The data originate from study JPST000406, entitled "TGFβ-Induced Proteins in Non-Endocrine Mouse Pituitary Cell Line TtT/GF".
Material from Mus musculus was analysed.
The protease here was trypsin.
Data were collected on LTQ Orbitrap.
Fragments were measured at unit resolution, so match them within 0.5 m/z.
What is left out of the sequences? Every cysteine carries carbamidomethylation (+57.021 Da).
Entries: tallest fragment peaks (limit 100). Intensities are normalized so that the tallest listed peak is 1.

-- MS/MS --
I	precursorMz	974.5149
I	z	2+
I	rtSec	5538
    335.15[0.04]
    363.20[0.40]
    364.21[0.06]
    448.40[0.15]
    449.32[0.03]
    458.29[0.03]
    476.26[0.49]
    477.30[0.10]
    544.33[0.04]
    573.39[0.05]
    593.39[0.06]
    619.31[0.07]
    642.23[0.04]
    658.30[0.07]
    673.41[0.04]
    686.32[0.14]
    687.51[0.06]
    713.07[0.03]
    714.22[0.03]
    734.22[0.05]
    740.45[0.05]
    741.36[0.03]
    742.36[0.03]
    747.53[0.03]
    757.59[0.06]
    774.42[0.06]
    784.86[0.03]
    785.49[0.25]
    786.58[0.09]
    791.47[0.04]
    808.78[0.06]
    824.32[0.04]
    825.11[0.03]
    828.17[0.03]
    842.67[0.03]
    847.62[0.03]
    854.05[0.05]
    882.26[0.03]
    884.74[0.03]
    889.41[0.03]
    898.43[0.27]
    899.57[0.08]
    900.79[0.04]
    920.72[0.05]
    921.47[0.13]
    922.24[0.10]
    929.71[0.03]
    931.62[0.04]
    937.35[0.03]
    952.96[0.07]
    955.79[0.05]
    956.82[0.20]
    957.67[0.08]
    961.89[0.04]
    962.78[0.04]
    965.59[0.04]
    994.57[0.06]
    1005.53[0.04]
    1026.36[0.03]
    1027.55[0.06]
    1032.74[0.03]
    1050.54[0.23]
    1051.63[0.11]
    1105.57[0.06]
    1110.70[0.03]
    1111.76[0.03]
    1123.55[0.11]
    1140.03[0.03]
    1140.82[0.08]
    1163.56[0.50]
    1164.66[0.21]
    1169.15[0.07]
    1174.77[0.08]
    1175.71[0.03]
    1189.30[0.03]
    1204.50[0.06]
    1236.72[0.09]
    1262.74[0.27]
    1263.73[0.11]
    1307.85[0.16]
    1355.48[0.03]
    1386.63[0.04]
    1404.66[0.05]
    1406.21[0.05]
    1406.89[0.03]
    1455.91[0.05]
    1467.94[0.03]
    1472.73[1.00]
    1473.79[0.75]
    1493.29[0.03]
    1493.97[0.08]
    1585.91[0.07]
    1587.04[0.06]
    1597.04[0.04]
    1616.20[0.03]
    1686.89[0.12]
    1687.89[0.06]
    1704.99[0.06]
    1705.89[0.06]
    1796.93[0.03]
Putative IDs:
  LTVGAMIVEEMRAAIESK	very likely
Theoretical neutral mass: 1947.0169 Da; Error: -0.9 ppm; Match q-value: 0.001; Measured neutral mass: 1947.015 Da
Ions assigned:
mz,ion
363.20,y3+
476.26,y4+
774.42,y7+
1163.56,y10+
1262.74,y11+
686.32,b7+
785.49,b8+
1472.73,b14+
1585.91,b15+
458.29,y4-H2O+
658.30,a7+
1686.89,a16+
965.59,p-H2O++
364.21,y3+ 13C
477.30,y4+ 13C
687.51,b7+ 13C
786.58,b8+ 13C
1164.66,y10+ 13C
1263.73,y11+ 13C
1473.79,b14+ 13C
1587.04,b15+ 13C